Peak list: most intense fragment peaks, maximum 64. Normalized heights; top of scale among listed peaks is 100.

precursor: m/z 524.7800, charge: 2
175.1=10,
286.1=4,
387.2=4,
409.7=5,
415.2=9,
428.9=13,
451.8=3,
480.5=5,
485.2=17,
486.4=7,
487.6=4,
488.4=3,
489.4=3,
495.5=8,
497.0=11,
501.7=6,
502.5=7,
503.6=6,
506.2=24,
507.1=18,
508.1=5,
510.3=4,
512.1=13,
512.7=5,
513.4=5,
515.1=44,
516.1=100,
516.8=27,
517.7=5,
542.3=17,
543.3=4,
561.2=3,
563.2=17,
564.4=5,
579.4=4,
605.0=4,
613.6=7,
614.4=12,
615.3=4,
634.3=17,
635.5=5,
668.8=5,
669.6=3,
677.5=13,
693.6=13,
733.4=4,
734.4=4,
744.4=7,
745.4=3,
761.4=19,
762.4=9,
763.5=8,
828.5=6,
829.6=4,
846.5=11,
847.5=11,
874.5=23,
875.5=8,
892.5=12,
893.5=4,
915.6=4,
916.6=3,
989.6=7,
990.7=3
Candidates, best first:
  REEAQFIR | 0.99
PTMs: none | Molecular formula: C45H73N15O14 | Calculated mass: 1047.5461 Da | Bonds covered: 7 of 7 | Taxon: Bacillus subtilis | Precursor neutral mass: 1047.545 Da | Cleavage: one end was not made by the enzyme | Residues whose order the peaks leave open: none
Fragment matches:
175.1=10 [y1],
286.1=4 [b2],
387.2=4 [a3],
409.7=5 [n/a],
415.2=9 [b3],
428.9=13 [n/a],
451.8=3 [n/a],
480.5=5 [n/a],
485.2=17 [n/a],
486.4=7 [n/a],
487.6=4 [n/a],
488.4=3 [n/a],
489.4=3 [n/a],
495.5=8 [n/a],
497.0=11 [n/a],
501.7=6 [n/a],
502.5=7 [n/a],
503.6=6 [n/a],
506.2=24 [n/a],
507.1=18 [n/a],
508.1=5 [n/a],
510.3=4 [n/a],
512.1=13 [n/a],
512.7=5 [n/a],
513.4=5 [n/a],
515.1=44 [n/a],
516.1=100 [p-H2O++],
516.8=27 [n/a],
517.7=5 [n/a],
542.3=17 [n/a],
543.3=4 [n/a],
561.2=3 [n/a],
563.2=17 [y4],
564.4=5 [y4 isotope],
579.4=4 [n/a],
605.0=4 [n/a],
613.6=7 [n/a],
614.4=12 [b5],
615.3=4 [b5 isotope],
634.3=17 [y5],
635.5=5 [y5 isotope],
668.8=5 [n/a],
669.6=3 [n/a],
677.5=13 [n/a],
693.6=13 [n/a],
733.4=4 [n/a],
734.4=4 [n/a],
744.4=7 [b6-NH3],
745.4=3 [n/a],
761.4=19 [b6],
762.4=9 [b6 isotope],
763.5=8 [n/a],
828.5=6 [n/a],
829.6=4 [n/a],
846.5=11 [a7],
847.5=11 [n/a],
874.5=23 [b7],
875.5=8 [n/a],
892.5=12 [y7],
893.5=4 [y7 isotope],
915.6=4 [n/a],
916.6=3 [n/a],
989.6=7 [n/a],
990.7=3 [n/a]

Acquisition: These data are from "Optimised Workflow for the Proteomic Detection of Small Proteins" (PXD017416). Species of origin: Bacillus subtilis subsp. subtilis str. 168. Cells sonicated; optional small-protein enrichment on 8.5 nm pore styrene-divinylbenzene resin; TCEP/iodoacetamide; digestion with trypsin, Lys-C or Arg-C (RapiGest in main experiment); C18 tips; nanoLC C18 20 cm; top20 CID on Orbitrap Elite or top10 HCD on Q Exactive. Experimental condition: strain: 168 trp+; material: cells (intracellular proteins); extract: Arg-C digest; method: LTQ Orbitrap Elite, CID. Cleavage enzyme: trypsin. Acquired with CID fragmentation. Low-resolution MS/MS; allow 0.5 m/z on fragment masses.